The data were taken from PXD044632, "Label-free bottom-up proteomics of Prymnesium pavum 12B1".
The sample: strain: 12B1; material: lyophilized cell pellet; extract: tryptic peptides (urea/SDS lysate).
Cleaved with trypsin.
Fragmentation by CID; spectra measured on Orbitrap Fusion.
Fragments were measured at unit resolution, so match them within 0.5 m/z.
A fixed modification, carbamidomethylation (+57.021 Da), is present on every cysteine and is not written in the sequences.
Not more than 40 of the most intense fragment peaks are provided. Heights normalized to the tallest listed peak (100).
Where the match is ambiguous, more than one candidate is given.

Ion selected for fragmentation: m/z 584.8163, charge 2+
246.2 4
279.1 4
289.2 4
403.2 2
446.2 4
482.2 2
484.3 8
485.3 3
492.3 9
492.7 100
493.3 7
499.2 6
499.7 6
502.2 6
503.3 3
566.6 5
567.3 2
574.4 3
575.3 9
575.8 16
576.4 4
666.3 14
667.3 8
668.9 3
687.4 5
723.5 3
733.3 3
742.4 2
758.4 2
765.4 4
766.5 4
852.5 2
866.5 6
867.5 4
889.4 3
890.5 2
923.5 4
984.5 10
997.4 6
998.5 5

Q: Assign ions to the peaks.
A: 246.2 -> y2 | 446.2 -> y4 | 482.2 -> b5 | 492.7 -> y9^2 | 567.3 -> a6 | 574.4 -> y5 | 575.8 -> p-H2O^2 | 687.4 -> y6 | 723.5 -> b7 | 758.4 -> y7 | 852.5 -> b8 | 923.5 -> b9 | 984.5 -> y9

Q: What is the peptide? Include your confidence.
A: ALPEALQEAAR (very high)

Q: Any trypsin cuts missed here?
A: None.

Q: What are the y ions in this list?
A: y2, y4, y5, y6, y7 and y9.

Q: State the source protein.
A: Uncharacterized protein (AB1Y20_017815, A0AB34JQ68), residues 121 to 131.